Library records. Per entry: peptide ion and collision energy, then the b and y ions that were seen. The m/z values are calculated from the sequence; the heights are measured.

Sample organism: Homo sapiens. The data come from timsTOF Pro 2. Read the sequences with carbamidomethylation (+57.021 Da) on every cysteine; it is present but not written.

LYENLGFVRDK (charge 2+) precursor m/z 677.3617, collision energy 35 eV
721.3992 10000 = y6
520.2402 8511 = b4
948.5261 8438 = y8
418.2408 7446 = y3
1240.6321 6948 = y10
1207.6106 6240 = b10
664.3777 6172 = y5
633.3243 4893 = b5
1092.5836 4822 = b9
517.3093 4680 = y4
834.4832 4609 = y7
406.1973 4468 = b3
1077.5687 1631 = y9

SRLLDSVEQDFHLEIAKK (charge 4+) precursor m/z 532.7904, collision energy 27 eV
672.3675 10000 = b6
838.5145 4990 = y7
585.3355 4587 = b5
614.8379 4333 = y10^2
679.3591 3911 = y11^2
728.8934 3743 = y12^2
550.8086 3235 = y9^2
419.7609 3108 = y7^2
336.6874 2917 = b6^2
386.2216 2876 = b7^2
470.3085 2642 = b4
357.2245 2578 = b3
772.4094 2578 = y13^2
244.1404 2220 = b2
493.2951 2030 = y8^2
771.4359 1945 = b7
588.3715 1881 = y5
1100.6099 1375 = y9
701.4556 1268 = y6
900.4785 1057 = b8
459.3289 994 = y4

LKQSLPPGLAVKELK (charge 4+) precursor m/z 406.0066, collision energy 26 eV
477.8028 10000 = y9^2
526.3292 7153 = y10^2
457.2769 6519 = b4
517.3344 6519 = y4
954.5983 6138 = y9
389.2395 6011 = y3
616.4028 5698 = y5
626.3872 5317 = y12^2
857.5455 4937 = y8
570.3610 3354 = b5
800.5240 2974 = y7
260.1969 2468 = y2

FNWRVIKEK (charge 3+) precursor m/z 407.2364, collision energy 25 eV
536.8167 10000 = y8^2
479.7953 4480 = y7^2
703.3674 3323 = b5
517.3344 3176 = y4
816.4515 2820 = b6
404.2504 2729 = y3
616.4028 2433 = y5
604.2990 2314 = b4
772.5040 2314 = y6
944.5465 2196 = b7
958.5833 2107 = y7
276.1554 1899 = y2

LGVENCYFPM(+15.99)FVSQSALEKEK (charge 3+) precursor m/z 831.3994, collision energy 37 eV
755.3845 10000 = y13^2
513.2667 9590 = b5
1112.0084 7246 = y18^2
828.9187 7144 = y14^2
466.7560 6226 = y8^2
804.4462 6021 = y7
510.2720 5713 = y9^2
1118.6052 5664 = y10
1227.5173 5308 = b10
910.4504 5049 = y15^2
399.2238 4746 = b4
1173.5427 4438 = b20^2
990.4657 4387 = y16^2
633.3405 4336 = y11^2
1190.0535 4336 = y20^2
1412.7090 3674 = y12
673.2974 3623 = b6
1019.5367 3469 = y9
1047.4872 3215 = y17^2
836.3607 2754 = b7
1265.6736 2551 = y11
983.4291 2041 = b8
1509.7617 459 = y13

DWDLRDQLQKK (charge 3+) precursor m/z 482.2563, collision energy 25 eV
572.3276 10000 = y9^2
514.8142 3972 = y8^2
458.2722 3733 = y7^2
585.7805 2908 = b9^2
665.3673 2666 = y10^2
516.3504 2454 = y4
759.4359 1866 = y6
302.1135 1733 = b2
403.2664 1387 = y3
1170.5538 1200 = b9

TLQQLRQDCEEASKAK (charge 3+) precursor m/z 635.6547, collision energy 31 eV
845.9125 10000 = y14^2
343.1976 6841 = b3
633.3566 5054 = y6
661.3119 4895 = y11^2
471.2562 4631 = b4
433.2769 4526 = y4
636.8037 4368 = b10^2
717.8539 3999 = y12^2
781.8832 3948 = y13^2
504.3140 3789 = y5
584.3402 3738 = b5
762.3992 3630 = y7
868.4999 2158 = b7

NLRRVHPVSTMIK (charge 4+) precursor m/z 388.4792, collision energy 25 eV
388.7355 10000 = b6^2
580.8360 2869 = b10^2
579.3171 2688 = y5
530.3121 2369 = b9^2
639.4049 2180 = b5
437.2619 2057 = b7^2
678.3855 1844 = y6
320.2061 1558 = b5^2
270.6719 1262 = b4^2
391.2374 1262 = y3
384.2354 1213 = b3
486.7961 1016 = b8^2
646.3562 1008 = b11^2
260.1969 959 = y2
584.3370 885 = y10^2
540.3365 844 = b4
388.2227 770 = y7^2
506.2864 729 = y9^2
776.4638 721 = b6
492.2850 705 = y4
1160.6647 500 = b10
775.4382 385 = y7